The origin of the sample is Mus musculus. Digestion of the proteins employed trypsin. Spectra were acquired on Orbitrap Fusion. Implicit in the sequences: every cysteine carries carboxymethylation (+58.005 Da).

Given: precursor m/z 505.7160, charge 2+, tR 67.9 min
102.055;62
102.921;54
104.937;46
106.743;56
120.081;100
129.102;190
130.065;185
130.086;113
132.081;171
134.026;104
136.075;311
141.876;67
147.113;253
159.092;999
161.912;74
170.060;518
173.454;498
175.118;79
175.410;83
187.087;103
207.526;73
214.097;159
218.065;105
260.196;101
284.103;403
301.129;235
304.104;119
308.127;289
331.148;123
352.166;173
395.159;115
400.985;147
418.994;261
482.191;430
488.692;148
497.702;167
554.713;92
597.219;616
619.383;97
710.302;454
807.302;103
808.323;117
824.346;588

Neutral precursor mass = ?
The value is 1009.417 Da, the product of (m/z − 1.00728) and 2.

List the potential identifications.
WNIDSSCK [near certain, 99%]

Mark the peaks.
147.11 -> y1, 308.13 -> y2, 395.16 -> y3, 482.19 -> y4, 597.22 -> y5, 710.30 -> y6, 824.35 -> y7, 301.13 -> b2, 129.10 -> y1-H2O, 130.09 -> y1-NH3, 284.10 -> b2-NH3, 159.09 -> immonium W

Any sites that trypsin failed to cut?
No site was missed.